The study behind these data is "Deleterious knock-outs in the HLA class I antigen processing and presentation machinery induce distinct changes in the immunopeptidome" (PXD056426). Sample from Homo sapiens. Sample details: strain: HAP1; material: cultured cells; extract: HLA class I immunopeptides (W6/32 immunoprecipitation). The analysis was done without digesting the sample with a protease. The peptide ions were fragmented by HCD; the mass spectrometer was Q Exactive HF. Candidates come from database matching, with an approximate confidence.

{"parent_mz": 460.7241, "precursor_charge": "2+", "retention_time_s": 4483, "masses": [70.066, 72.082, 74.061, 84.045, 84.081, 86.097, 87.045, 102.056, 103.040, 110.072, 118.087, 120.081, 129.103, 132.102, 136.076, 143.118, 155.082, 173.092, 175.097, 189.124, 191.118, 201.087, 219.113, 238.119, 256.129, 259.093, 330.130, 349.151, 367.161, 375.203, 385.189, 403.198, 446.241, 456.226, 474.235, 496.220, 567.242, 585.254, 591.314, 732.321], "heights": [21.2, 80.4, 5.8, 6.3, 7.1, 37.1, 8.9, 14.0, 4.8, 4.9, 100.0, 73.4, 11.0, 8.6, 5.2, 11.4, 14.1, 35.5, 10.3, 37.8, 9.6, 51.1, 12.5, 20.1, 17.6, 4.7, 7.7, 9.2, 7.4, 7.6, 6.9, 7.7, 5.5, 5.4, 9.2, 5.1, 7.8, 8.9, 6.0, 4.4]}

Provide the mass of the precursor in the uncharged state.
(m/z − 1.00728) × 2 = 919.434 Da.

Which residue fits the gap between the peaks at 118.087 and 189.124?
Observed 71.037, residue mass 71.037, matched to alanine (A).

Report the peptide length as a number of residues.
Residues: 9.

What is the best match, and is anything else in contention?
AEEPGTFAV 98%

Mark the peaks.
70.066 imm. P | 72.082 imm. V | 74.061 imm. T | 84.045 imm. E-H2O | 102.056 imm. E | 118.087 y(1) | 120.081 imm. F | 155.082 internal PG | 173.092 a(2) | 189.124 y(2) | 191.118 internal FA-CO | 201.087 b(2) | 219.113 internal FA | 238.119 internal PGT-H2O | 256.129 internal PGT | 259.093 internal EE | 330.130 b(3) | 403.198 internal PGTF | 474.235 internal PGTFA | 567.242 b(6)-H2O | 585.254 b(6) | 591.314 y(6) | 732.321 b(7)

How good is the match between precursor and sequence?
m/z (calc) = 460.7216; error = +5.4 ppm.

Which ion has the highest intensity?
That peak, m/z 118.087, is y(1): the last residue (V), charge 1+.

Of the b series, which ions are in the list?
b2, b3, b6 and b7.